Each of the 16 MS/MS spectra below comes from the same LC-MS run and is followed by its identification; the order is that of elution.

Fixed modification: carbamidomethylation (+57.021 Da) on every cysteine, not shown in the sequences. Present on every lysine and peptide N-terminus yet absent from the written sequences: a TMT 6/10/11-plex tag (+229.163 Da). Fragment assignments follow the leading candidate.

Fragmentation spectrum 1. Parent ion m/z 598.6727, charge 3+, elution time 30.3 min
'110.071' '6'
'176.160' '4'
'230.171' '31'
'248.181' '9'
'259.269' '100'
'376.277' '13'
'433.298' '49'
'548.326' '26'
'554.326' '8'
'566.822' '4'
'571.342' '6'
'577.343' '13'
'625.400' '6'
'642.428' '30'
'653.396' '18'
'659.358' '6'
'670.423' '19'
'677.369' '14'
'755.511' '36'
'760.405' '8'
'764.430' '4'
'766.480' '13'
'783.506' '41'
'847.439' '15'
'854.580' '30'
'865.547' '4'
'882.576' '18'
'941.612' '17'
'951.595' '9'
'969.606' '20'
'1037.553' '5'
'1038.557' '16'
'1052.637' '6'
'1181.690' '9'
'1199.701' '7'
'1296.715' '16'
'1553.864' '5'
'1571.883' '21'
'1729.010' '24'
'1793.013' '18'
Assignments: 376.277 -> y1; 433.298 -> y2; 548.326 -> y3; 677.369 -> y4; 670.423 -> b4; 783.506 -> b5; 882.576 -> b6; 969.606 -> b7; 659.358 -> y4-H2O; 760.405 -> y5-CH4SO; 847.439 -> y6-CH4SO; 554.326 -> b3-NH3; 653.396 -> b4-NH3; 766.480 -> b5-NH3; 865.547 -> b6-NH3; 951.595 -> b7-H2O; 1181.690 -> b9-CH4SO; 1296.715 -> b10-CH4SO; 642.428 -> a4; 755.511 -> a5; 854.580 -> a6; 941.612 -> a7; 1793.013 -> parent; 230.171 -> cleaved tag
Call: RQGVLVSM[+15.9949]EN[+0.9840]GK as its M+1 isotope
Estimated confidence: 90%
Modifications: oxidation on M8 and deamidation on N10
Explained intensity: 67%
Species: Bacillus subtilis
Order not fixed by the main ion series: R1-V4

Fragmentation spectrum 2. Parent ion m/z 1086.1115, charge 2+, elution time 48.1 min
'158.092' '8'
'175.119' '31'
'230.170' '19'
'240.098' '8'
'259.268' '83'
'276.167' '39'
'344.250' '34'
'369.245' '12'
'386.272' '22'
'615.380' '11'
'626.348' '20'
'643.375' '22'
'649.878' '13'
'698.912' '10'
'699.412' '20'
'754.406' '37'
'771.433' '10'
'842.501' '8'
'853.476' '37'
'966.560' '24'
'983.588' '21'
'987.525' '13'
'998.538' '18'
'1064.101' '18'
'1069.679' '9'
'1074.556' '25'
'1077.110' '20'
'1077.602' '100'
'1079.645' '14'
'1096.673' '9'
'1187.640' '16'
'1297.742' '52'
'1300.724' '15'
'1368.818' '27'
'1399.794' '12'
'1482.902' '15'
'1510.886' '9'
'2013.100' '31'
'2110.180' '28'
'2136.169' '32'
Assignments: 175.119 -> y1; 276.167 -> y2; 987.525 -> y9; 1074.556 -> y10; 1187.640 -> y11; 1300.724 -> y12; 1399.794 -> y13; 386.272 -> b1; 643.375 -> b3; 771.433 -> b4; 983.588 -> b6; 1096.673 -> b7; 1297.742 -> b10; 698.912 -> b11++; 158.092 -> y1-NH3; 626.348 -> b3-NH3; 754.406 -> b4-NH3; 853.476 -> b5-NH3; 966.560 -> b6-NH3; 1079.645 -> b7-NH3; 615.380 -> a3; 230.170 -> cleaved tag; 699.412 -> b11++ iso1
Call: RQEQVLLSGGVIQQETR as its M+1 isotope
Estimated confidence: 99%
Modifications: only the fixed ones
Explained intensity: 51%
Species: Bacillus subtilis
Order not fixed by the main ion series: Q2-E3, I12-E15

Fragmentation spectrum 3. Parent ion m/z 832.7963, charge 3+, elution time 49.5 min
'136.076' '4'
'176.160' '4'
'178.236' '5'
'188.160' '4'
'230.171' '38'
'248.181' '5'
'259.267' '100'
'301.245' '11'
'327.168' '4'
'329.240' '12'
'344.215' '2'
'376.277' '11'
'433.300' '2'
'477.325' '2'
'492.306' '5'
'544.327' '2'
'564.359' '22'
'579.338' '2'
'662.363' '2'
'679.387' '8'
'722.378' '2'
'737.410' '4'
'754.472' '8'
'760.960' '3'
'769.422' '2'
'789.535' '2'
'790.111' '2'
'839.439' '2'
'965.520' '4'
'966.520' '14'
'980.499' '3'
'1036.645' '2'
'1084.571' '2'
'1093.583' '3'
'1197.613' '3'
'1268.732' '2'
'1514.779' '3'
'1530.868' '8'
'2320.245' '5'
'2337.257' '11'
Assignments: 376.277 -> y1; 477.325 -> y2; 564.359 -> y3; 679.387 -> y4; 1036.645 -> y5; 329.240 -> b1; 492.306 -> b2; 579.338 -> b3; 737.410 -> b5; 965.520 -> b7; 662.363 -> y4-NH3; 301.245 -> a1; 136.076 -> Imm-Y; 230.171 -> cleaved tag; 966.520 -> b7 iso1
Call: VYSGTLDSGSYVKN[+0.9840]STK as its M+2 isotope
Estimated confidence: 90%
Modifications: deamidation on N14
Explained intensity: 43%
Species: Bacillus subtilis
Order not fixed by the main ion series: G4-T5, L6-D7, S8-V12

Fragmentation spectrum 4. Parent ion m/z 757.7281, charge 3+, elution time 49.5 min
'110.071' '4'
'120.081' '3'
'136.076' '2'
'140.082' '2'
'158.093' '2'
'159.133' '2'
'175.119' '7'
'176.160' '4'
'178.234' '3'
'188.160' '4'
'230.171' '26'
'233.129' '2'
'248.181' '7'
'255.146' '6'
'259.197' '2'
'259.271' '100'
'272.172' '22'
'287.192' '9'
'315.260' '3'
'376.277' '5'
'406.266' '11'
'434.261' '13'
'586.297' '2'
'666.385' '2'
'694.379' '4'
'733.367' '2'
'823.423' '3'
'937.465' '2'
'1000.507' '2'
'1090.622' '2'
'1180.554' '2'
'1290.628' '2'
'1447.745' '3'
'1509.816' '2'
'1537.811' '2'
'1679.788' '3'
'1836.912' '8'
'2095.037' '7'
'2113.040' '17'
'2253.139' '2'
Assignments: 175.119 -> y1; 272.172 -> y2; 586.297 -> y5; 733.367 -> y6; 1090.622 -> y7; 1447.745 -> y10; 1836.912 -> y13; 287.192 -> b1; 434.261 -> b2; 694.379 -> b4; 823.423 -> b5; 937.465 -> b6; 1180.554 -> b8; 1537.811 -> b9; 158.093 -> y1-NH3; 255.146 -> y2-NH3; 259.197 -> a1; 406.266 -> a2; 666.385 -> a4; 1509.816 -> a9; 120.081 -> Imm-F; 136.076 -> Imm-Y; 230.171 -> cleaved tag
Call: GFPYENENKFQGEPR as its M+1 isotope
Estimated confidence: 99%
Modifications: only the fixed ones
Explained intensity: 45%
Species: Bacillus subtilis
Order not fixed by the main ion series: P3-Y4, E7-N8, Q11-E13

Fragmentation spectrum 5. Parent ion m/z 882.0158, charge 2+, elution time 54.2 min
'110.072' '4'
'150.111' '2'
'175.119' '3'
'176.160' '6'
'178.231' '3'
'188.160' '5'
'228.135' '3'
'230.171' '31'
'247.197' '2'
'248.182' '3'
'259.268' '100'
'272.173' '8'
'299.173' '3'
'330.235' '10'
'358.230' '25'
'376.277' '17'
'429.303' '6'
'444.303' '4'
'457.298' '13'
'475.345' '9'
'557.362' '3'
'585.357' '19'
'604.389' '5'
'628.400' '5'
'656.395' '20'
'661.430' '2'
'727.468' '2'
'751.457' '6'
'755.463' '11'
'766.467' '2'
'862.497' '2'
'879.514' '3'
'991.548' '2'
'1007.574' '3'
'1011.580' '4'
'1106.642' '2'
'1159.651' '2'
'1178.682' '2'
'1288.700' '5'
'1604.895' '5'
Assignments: 376.277 -> y1; 475.345 -> y2; 604.389 -> y3; 751.457 -> y4; 879.514 -> y5; 1007.574 -> y6; 1106.642 -> y7; 358.230 -> b1; 457.298 -> b2; 585.357 -> b3; 656.395 -> b4; 755.463 -> b5; 1011.580 -> b7; 862.497 -> y5-NH3; 330.235 -> a1; 429.303 -> a2; 557.362 -> a3; 628.400 -> a4; 727.468 -> a5; 228.135 -> internal VQ; 299.173 -> internal VQA; 230.171 -> cleaved tag
Call: QVQAVQQFEVK as its M+1 isotope
Estimated confidence: 99%
Modifications: only the fixed ones
Explained intensity: 56%
Species: Bacillus subtilis
Order not fixed by the main ion series: none

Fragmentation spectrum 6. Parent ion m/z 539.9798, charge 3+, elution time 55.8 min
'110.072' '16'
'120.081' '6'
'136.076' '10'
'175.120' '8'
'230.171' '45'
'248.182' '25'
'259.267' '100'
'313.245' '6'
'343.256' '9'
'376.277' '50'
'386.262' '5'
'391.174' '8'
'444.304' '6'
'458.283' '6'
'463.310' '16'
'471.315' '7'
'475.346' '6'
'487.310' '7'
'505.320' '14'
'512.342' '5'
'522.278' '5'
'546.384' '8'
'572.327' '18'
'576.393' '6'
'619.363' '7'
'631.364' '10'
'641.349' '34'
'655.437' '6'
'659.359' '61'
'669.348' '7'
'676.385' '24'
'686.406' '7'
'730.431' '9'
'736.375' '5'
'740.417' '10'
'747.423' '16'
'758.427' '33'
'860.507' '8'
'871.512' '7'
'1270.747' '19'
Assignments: 376.277 -> y1; 505.320 -> y2; 619.363 -> y3; 676.385 -> y4; 747.423 -> y5; 860.507 -> y6; 458.283 -> b2; 572.327 -> b3; 659.359 -> b4; 758.427 -> b5; 871.512 -> b6; 487.310 -> y2-H2O; 641.349 -> b4-H2O; 740.417 -> b5-H2O; 631.364 -> a4; 730.431 -> a5; 230.171 -> cleaved tag
Call: N[+0.9840]LNSVLAGNEK
Estimated confidence: 95%
Modifications: deamidation on N1
Explained intensity: 55%
Species: Bacillus subtilis
Order not fixed by the main ion series: N1-L2

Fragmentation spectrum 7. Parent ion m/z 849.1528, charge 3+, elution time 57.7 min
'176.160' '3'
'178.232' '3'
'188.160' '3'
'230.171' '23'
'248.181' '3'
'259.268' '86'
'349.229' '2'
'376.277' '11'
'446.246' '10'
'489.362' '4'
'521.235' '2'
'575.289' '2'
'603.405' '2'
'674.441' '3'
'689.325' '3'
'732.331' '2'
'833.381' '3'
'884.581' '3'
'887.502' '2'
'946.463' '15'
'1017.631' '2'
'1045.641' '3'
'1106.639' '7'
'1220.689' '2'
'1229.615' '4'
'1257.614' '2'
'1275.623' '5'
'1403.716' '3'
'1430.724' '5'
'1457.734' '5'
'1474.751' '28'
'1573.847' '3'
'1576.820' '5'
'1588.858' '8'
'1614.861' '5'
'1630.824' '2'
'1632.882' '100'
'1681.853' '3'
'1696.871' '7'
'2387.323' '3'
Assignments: 376.277 -> y1; 489.362 -> y2; 603.405 -> y3; 674.441 -> y4; 884.581 -> y6; 446.246 -> b2; 575.289 -> b3; 1045.641 -> b5; 1573.847 -> b11; 1017.631 -> a5; 230.171 -> cleaved tag
Call: TDEIKPSGTGESPLANIK as its M+1 isotope
Estimated confidence: 90%
Modifications: only the fixed ones
Explained intensity: 17%
Species: Bacillus subtilis
Order not fixed by the main ion series: T1-D2, I4-K5, P6-E11, P13-L14

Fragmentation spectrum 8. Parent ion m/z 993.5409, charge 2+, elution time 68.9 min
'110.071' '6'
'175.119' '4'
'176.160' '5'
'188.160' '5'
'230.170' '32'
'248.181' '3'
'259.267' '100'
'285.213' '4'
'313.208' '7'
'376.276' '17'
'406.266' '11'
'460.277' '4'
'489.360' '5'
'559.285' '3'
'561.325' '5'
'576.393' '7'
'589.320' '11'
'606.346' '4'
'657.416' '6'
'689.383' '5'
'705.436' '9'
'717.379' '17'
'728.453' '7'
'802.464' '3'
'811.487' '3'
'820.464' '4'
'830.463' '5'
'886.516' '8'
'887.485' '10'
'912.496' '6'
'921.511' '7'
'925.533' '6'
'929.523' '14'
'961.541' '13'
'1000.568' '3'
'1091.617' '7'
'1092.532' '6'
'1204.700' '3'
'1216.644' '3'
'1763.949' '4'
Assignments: 376.276 -> y1; 489.360 -> y2; 576.393 -> y3; 705.436 -> y4; 820.464 -> y5; 921.511 -> y6; 1091.617 -> y8; 1204.700 -> y9; 460.277 -> b2-CH4SO; 589.320 -> b3-CH4SO; 717.379 -> b4-CH4SO; 830.463 -> b5-CH4SO; 887.485 -> b6-CH4SO; 1000.568 -> b7-CH4SO; 1216.644 -> b9-CH4SO; 230.170 -> cleaved tag
Call: M[+15.9949]FEQLGITDESLK as its M+1 isotope
Estimated confidence: 99%
Modifications: oxidation on M1
Explained intensity: 38%
Species: Bacillus subtilis
Order not fixed by the main ion series: M1-Q4, G6-I7

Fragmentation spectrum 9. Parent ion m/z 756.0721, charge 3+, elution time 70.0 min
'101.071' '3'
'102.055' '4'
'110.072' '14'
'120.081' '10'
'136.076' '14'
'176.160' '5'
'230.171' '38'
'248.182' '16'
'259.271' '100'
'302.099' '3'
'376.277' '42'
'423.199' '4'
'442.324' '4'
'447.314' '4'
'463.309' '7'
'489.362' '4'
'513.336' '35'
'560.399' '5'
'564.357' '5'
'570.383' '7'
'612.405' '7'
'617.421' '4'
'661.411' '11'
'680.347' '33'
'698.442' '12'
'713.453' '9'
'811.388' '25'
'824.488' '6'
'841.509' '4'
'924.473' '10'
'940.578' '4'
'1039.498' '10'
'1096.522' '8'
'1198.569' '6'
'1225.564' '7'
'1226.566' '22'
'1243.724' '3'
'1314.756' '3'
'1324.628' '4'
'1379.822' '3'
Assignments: 376.277 -> y1; 513.336 -> y2; 612.405 -> y3; 713.453 -> y4; 841.509 -> y5; 940.578 -> y6; 680.347 -> b4; 811.388 -> b5; 924.473 -> b6; 1039.498 -> b7; 1096.522 -> b8; 1225.564 -> b9; 1324.628 -> b10; 824.488 -> y5-NH3; 302.099 -> internal DGE; 101.071 -> Imm-Q; 102.055 -> Imm-E; 110.072 -> Imm-H; 120.081 -> Imm-F; 230.171 -> cleaved tag; 1226.566 -> b9 iso1
Call: TSFDMIDGEVVQTVHK as its M+2 isotope
Estimated confidence: 99%
Modifications: only the fixed ones
Explained intensity: 58%
Species: Bacillus subtilis
Order not fixed by the main ion series: T1-D4

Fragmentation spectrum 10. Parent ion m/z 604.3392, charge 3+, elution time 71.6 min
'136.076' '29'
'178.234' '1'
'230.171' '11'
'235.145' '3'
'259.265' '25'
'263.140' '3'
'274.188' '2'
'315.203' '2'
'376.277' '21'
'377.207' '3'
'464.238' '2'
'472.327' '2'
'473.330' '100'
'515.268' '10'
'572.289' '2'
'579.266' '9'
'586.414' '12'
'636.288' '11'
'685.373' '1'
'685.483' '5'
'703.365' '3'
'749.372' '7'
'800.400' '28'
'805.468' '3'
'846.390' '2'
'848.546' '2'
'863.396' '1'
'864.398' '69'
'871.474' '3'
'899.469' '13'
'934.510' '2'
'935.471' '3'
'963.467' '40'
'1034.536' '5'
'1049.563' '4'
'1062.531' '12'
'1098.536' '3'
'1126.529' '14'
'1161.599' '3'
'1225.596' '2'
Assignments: 376.277 -> y1; 473.330 -> y2; 586.414 -> y3; 685.483 -> y4; 848.546 -> y5; 377.207 -> b1; 464.238 -> b2; 579.266 -> b3; 636.288 -> b4; 749.372 -> b5; 864.398 -> b6; 963.467 -> b7; 1126.529 -> b8; 1225.596 -> b9; 515.268 -> b3-CH4SO; 572.289 -> b4-CH4SO; 685.373 -> b5-CH4SO; 800.400 -> b6-CH4SO; 846.390 -> b6-H2O; 899.469 -> b7-CH4SO; 1062.531 -> b8-CH4SO; 1161.599 -> b9-CH4SO; 935.471 -> a7; 1098.536 -> a8; 235.145 -> internal VY-CO; 263.140 -> internal VY; 136.076 -> Imm-Y; 230.171 -> cleaved tag
Call: M[+15.9949]SN[+0.9840]GLDVYVLPK
Estimated confidence: 99%
Modifications: oxidation on M1 and deamidation on N3
Explained intensity: 89%
Species: Bacillus subtilis
Order not fixed by the main ion series: none

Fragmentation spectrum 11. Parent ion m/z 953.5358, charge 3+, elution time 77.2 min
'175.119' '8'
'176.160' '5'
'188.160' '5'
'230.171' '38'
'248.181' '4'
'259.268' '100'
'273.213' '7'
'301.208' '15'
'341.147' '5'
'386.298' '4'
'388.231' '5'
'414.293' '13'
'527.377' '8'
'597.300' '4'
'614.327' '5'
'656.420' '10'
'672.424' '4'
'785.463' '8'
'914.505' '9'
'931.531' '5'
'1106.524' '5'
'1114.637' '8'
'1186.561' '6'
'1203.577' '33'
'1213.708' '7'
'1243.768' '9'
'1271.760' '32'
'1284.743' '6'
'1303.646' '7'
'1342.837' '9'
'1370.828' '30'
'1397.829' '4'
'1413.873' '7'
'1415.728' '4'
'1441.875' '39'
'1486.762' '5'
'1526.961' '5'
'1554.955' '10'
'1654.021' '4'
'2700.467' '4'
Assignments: 175.119 -> y1; 388.231 -> y3; 614.327 -> y5; 1106.524 -> y11; 1203.577 -> y12; 1415.728 -> y14; 1486.762 -> y15; 301.208 -> b1; 414.293 -> b2; 527.377 -> b3; 656.420 -> b4; 785.463 -> b5; 914.505 -> b6; 1271.760 -> b7; 1370.828 -> b8; 1441.875 -> b9; 1554.955 -> b10; 1654.021 -> b11; 597.300 -> y5-NH3; 1186.561 -> y12-NH3; 273.213 -> a1; 386.298 -> a2; 1243.768 -> a7; 1342.837 -> a8; 1413.873 -> a9; 1526.961 -> a10; 341.147 -> internal PEN; 230.171 -> cleaved tag
Call: ALLEEEKVAIVPGSGFGSPENVR as its M+2 isotope
Estimated confidence: 99%
Modifications: only the fixed ones
Explained intensity: 68%
Species: Bacillus subtilis
Order not fixed by the main ion series: G13-S18, P19-E20, N21-V22

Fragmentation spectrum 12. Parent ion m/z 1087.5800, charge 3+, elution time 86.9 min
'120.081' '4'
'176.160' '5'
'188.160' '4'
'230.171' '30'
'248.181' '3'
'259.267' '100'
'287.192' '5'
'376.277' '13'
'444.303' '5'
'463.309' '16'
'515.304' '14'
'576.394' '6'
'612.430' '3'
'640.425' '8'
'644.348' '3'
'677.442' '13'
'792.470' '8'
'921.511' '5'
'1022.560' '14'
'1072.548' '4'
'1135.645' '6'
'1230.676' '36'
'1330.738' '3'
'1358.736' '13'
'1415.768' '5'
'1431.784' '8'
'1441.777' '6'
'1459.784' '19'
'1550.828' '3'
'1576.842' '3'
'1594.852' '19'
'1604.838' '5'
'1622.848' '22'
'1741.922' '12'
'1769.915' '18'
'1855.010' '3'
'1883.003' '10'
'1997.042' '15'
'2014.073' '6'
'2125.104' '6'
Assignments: 376.277 -> y1; 463.309 -> y2; 576.394 -> y3; 677.442 -> y4; 792.470 -> y5; 921.511 -> y6; 1022.560 -> y7; 1135.645 -> y8; 287.192 -> b1; 515.304 -> b3; 644.348 -> b4; 1230.676 -> b7; 1358.736 -> b8; 1459.784 -> b9; 1622.848 -> b10; 1769.915 -> b11; 1883.003 -> b12; 1997.042 -> b13; 2125.104 -> b14; 1441.777 -> b9-H2O; 1604.838 -> b10-H2O; 1330.738 -> a8; 1431.784 -> a9; 1594.852 -> a10; 1741.922 -> a11; 1855.010 -> a12; 120.081 -> Imm-F; 230.171 -> cleaved tag
Call: GIDENKDQTYFLNQLTEDTLSK as its M+1 isotope
Estimated confidence: 98%
Modifications: only the fixed ones
Explained intensity: 69%
Species: Bacillus subtilis
Order not fixed by the main ion series: I2-D3, N5-D7

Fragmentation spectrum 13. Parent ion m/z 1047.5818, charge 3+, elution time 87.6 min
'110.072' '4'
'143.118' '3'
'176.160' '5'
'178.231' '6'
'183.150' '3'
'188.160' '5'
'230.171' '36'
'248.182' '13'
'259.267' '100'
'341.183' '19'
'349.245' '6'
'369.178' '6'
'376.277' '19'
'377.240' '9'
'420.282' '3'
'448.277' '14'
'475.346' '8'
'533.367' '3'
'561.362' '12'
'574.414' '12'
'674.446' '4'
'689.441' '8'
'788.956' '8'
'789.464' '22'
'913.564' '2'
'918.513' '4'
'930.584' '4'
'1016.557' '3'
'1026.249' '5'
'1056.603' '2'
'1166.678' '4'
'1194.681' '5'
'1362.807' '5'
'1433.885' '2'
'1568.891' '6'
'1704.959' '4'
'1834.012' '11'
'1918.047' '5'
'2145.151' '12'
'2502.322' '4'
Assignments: 376.277 -> y1; 475.346 -> y2; 574.414 -> y3; 689.441 -> y4; 930.584 -> y6; 377.240 -> b1; 448.277 -> b2; 561.362 -> b3; 674.446 -> b4; 918.513 -> b6; 1362.807 -> b8; 788.956 -> b10++; 1704.959 -> b11; 1834.012 -> b12; 913.564 -> y6-NH3; 2145.151 -> b15-CH4SO; 349.245 -> a1; 420.282 -> a2; 533.367 -> a3; 230.171 -> cleaved tag; 789.464 -> b10++ iso1
Call: FALIDESKVDQEM[+15.9949]LDQIDVVK as its M+2 isotope
Estimated confidence: 99%
Modifications: oxidation on M13
Explained intensity: 51%
Species: Bacillus subtilis
Order not fixed by the main ion series: D5-E6, S7-K8, V9-D10, M13-D15, Q16-I17

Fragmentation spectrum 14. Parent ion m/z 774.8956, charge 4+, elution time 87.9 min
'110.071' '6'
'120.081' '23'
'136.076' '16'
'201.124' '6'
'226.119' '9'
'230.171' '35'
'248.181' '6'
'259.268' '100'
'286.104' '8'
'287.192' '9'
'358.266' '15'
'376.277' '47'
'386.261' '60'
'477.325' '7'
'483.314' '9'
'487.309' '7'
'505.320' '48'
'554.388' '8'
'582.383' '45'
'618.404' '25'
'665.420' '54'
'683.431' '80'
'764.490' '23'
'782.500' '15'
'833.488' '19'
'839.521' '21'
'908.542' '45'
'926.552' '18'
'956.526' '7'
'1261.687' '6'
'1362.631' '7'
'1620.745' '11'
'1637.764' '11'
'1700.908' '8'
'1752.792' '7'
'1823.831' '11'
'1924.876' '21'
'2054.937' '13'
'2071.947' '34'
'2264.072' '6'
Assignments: 376.277 -> y1; 505.320 -> y2; 618.404 -> y3; 833.488 -> y5; 1362.631 -> y9; 1637.764 -> y11; 1752.792 -> y12; 1823.831 -> y13; 1924.876 -> y14; 2071.947 -> y15; 287.192 -> b1; 386.261 -> b2; 483.314 -> b3; 582.383 -> b4; 683.431 -> b5; 782.500 -> b6; 839.521 -> b7; 926.552 -> b8; 2264.072 -> b19; 487.309 -> y2-H2O; 1620.745 -> y11-NH3; 2054.937 -> y15-NH3; 665.420 -> b5-H2O; 764.490 -> b6-H2O; 908.542 -> b8-H2O; 358.266 -> a2; 554.388 -> a4; 201.124 -> internal VT; 120.081 -> Imm-F; 136.076 -> Imm-Y; 230.171 -> cleaved tag
Call: GVPVTVGSVFTADQFYNDDSQIEK and a sodium ion in place of a proton (+21.982 Da), position not fixed by the fragments
Estimated confidence: 90%
Species: Bacillus subtilis

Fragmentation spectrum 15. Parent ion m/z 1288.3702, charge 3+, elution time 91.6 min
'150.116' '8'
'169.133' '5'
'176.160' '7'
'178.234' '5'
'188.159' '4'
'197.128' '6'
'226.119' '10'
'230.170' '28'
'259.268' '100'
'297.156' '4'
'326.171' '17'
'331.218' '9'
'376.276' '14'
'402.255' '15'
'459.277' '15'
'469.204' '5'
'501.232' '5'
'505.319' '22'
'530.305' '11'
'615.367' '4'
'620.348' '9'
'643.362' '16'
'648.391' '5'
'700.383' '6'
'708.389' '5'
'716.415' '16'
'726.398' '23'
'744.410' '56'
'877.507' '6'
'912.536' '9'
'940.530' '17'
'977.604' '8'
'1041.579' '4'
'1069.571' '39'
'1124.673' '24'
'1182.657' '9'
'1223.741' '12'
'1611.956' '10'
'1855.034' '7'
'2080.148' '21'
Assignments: 376.276 -> y1; 505.319 -> y2; 620.348 -> y3; 977.604 -> y4; 1124.673 -> y5; 1223.741 -> y6; 1611.956 -> y9; 1855.034 -> y12; 2080.148 -> y14; 331.218 -> b1; 402.255 -> b2; 459.277 -> b3; 643.362 -> b5; 744.410 -> b6; 940.530 -> b8; 1069.571 -> b9; 1182.657 -> b10; 726.398 -> b6-H2O; 615.367 -> a5; 716.415 -> a6; 912.536 -> a8; 1041.579 -> a9; 169.133 -> internal PV-CO; 197.128 -> internal PV; 226.119 -> internal PQ; 297.156 -> internal PQA; 326.171 -> internal PVE; 469.204 -> internal PQAGD; 230.170 -> cleaved tag
Call: TAGPSTPVEITGLNDVPQAGDQFLVFKDEK as its M+2 isotope
Estimated confidence: 90%
Next best: TAGPSTPVEITGLN[+0.9840]DVPQAGDQFLVFKDEK as its M+1 isotope (prob. 5%)
Modifications: only the fixed ones
Explained intensity: 73%
Species: Bacillus subtilis
Order not fixed by the main ion series: P4-S5, P7-V8, T11-V16, P17-Q18, A19-D21, Q22-L24

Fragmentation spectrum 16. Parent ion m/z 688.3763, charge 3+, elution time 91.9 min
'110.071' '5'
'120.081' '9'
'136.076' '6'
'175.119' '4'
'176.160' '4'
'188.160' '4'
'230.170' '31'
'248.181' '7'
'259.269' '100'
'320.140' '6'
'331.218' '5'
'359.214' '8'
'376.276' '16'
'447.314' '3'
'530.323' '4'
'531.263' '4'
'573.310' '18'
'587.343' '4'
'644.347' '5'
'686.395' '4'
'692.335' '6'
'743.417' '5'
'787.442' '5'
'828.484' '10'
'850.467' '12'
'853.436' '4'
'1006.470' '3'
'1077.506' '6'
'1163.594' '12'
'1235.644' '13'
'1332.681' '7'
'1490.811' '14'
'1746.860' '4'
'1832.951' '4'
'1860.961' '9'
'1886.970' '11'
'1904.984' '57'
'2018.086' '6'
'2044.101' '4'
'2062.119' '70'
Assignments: 376.276 -> y1; 828.484 -> y5; 1163.594 -> y8; 1490.811 -> y11; 359.214 -> b1; 573.310 -> b3; 686.395 -> b4; 787.442 -> b5; 1235.644 -> b9; 331.218 -> a1; 120.081 -> Imm-F; 230.170 -> cleaved tag
Call: EVDITLPTDFGTFK with a sodium ion in place of a proton (+21.982 Da); the site is not settled
Estimated confidence: 90%
Species: Bacillus subtilis

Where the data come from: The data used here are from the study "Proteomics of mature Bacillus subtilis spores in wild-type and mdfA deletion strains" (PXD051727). Organism: Bacillus subtilis PY79. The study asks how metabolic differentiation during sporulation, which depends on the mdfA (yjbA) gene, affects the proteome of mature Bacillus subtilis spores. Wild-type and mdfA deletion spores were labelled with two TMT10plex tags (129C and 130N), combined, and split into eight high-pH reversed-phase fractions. Sample details: strain: PY79; material: mature spores; extract: high pH reversed-phase peptide fraction; fraction: 4. The proteins were cleaved with trypsin. MS instrument: Orbitrap Fusion.